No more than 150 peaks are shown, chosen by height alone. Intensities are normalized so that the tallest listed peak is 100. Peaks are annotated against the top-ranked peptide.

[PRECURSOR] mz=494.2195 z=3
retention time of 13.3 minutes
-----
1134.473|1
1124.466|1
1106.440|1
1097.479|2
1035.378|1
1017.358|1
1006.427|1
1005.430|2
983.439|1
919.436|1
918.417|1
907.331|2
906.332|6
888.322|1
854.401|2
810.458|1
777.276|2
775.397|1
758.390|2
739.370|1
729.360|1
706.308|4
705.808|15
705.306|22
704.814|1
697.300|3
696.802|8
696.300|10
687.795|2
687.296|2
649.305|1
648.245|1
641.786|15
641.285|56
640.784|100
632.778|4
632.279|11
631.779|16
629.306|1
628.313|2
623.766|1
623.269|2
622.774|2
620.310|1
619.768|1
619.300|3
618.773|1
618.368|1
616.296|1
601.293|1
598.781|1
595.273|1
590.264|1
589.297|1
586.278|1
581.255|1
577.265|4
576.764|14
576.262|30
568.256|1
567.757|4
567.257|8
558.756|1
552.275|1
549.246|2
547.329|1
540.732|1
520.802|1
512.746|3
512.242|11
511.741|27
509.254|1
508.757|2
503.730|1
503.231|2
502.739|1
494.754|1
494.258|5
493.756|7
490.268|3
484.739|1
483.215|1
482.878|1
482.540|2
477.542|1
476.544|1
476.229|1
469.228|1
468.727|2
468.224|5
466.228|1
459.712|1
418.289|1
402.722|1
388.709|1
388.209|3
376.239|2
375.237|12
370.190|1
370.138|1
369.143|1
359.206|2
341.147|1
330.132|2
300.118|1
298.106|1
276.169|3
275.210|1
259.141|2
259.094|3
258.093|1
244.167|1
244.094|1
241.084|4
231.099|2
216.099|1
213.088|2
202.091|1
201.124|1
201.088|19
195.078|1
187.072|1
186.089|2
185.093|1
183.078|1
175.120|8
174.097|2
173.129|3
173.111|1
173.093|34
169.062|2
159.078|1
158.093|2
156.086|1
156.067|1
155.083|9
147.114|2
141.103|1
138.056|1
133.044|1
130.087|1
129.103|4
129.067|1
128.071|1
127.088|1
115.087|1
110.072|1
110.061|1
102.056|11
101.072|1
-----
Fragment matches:
175.120,y1 +R
276.169,y2 +T
375.237,y3 +V
490.268,y4 +D
388.209,y6^2 +RE
468.224,y7^2 +C(cam)
511.741,y8^2 +S
576.262,y9^2 +E
640.784,y10^2 +E
705.306,y11^2 +E
201.088,b2 +AE
330.132,b3 +E
158.093,y1-17
259.141,y2-17
601.293,y5-18
758.390,y6-17
918.417,y7-17
459.712,y7-17^2
502.739,y8-18^2
503.231,y8-17^2
567.257,y9-18^2
631.779,y10-18^2
696.300,y11-18^2
183.078,b2-18
173.093,a2
173.129,int(VT-28)
201.124,int(VT)
231.099,int(EE-28)
241.084,int(EE-18)
259.094,int(EE)
102.056,E immonium
133.044,C(cam) immonium
174.097,a2 isotope
202.091,b2 isotope
376.239,y3 isotope
388.709,y6^2 isotope
468.727,y7^2 isotope
469.228,y7^2 2nd isotope
503.730,y8-17^2 isotope
512.242,y8^2 isotope
512.746,y8^2 2nd isotope
567.757,y9-18^2 isotope
568.256,y9-18^2 2nd isotope
576.764,y9^2 isotope
577.265,y9^2 2nd isotope
632.279,y10-18^2 isotope
632.778,y10-18^2 2nd isotope
641.285,y10^2 isotope
641.786,y10^2 2nd isotope
696.802,y11-18^2 isotope
697.300,y11-18^2 2nd isotope
705.808,y11^2 isotope
706.308,y11^2 2nd isotope
919.436,y7-17 isotope
Interpretation: AEEESC(cam)REDVTR (prob. 99%)
Chemical formula: C56H93N19O26S; Monoisotopic mass: 1479.6260 Da; Explained intensity: 79%; Cleavages seen: 10 of 11; Observed mass: 1479.637 Da; Peptide ends: one end was not made by the enzyme

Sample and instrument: The sample: run type: standard; material: synthetic tryptic peptide pool. Measured on Orbitrap Fusion ETD (HCD). No biological sample was used; the peptides were synthesised.